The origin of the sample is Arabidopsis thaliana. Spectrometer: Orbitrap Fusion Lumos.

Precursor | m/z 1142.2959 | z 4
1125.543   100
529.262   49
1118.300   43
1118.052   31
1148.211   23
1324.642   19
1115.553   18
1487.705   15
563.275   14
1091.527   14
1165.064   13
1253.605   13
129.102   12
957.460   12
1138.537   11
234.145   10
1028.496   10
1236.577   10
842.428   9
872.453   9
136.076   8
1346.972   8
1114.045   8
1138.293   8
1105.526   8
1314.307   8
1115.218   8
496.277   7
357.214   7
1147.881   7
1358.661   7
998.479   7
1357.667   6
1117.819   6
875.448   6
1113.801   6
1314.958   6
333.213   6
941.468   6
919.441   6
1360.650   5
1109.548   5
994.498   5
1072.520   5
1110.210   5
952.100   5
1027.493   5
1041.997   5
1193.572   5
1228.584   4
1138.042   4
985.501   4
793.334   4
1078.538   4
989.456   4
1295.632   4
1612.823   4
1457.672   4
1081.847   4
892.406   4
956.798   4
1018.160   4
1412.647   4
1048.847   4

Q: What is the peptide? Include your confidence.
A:
  KIDGDPFVSSPVDLAAHMDSVFGS[Phospho]GKDLLYAQPADSSTAYVSK [98%]

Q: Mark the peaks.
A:
y11: 1125.543
b5: 529.262
b32(3+) 13C: 1148.211
y13: 1324.642
y14: 1487.705
y11(2+): 563.275
b21(2+): 1091.527
b22(2+): 1165.064
y12: 1253.605
y1-H2O: 129.102
y9: 957.460
precursor-NH3(4+) 13C2: 1138.537
y2: 234.145
y10: 1028.496
y12-NH3: 1236.577
y8: 842.428
b8: 872.453
imm Y: 136.076
precursor-NH3(4+) 13C: 1138.293
y4: 496.277
b3: 357.214
b32(3+): 1147.881
b13 13C: 1358.661
b19(2+): 998.479
b13: 1357.667
b17(2+): 875.448
y3: 333.213
b9-H2O: 941.468
b20(2+): 1041.997
b23(2+): 1193.572
precursor-NH3(4+): 1138.042
b28(3+): 989.456
b16: 1612.823

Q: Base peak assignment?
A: m/z: 1125.543 | Ion: y11 | Description: the last 11 residues (PADSSTAYVSK), charge 1+

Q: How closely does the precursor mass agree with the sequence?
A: Expected m/z 1142.2910; deviation +4.3 ppm.

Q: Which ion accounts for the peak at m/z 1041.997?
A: The peak at m/z 1041.997 is assigned to b20(2+), which represents the first 20 residues (KIDGDPFVSSPVDLAAHMDS), charge 2+.